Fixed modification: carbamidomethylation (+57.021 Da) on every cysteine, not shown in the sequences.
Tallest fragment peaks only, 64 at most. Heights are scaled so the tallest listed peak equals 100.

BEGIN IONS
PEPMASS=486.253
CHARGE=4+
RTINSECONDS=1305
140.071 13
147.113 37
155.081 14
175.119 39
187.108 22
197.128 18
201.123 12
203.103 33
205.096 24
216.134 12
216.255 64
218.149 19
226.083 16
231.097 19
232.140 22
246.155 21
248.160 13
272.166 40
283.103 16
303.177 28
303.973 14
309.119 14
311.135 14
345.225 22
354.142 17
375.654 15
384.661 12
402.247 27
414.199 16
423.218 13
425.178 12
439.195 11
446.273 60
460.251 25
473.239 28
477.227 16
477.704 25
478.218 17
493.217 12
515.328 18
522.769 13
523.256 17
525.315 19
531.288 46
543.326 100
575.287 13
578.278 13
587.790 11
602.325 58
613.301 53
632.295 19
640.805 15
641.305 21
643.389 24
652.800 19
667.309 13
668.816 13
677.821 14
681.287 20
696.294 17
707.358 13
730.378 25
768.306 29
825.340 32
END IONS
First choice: QLEVHHTHTTNTPTVAR
Probability correct: 90%
Modified residues: none | Theoretical neutral mass: 1940.9817 Da | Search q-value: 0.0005 | From protein: Host cell factor 1 (HCFC1, E1BGF3) | Residues: 1224-1240 | Taxon: Bos taurus | Measured neutral mass: 1940.983 Da | Residues the ladder does not order: Q1-T7, H8-T12
Annotated peaks: y1 (175.119), y2 (246.155), y5^2+ (272.166), y3 (345.225), internal TNTP (414.199), b7^2+ (423.218), y4 (446.273), y5-H2O (525.315), y5 (543.326), b11-H2O^2+ (640.805), b11-NH3^2+ (641.305)

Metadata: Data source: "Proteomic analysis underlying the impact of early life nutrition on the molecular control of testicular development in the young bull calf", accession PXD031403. Taxonomy: Bos taurus. Conditions of this sample: material: testes parenchyma. Digestion: trypsin. Mass spectrometer Q Exactive, fragmentation HCD.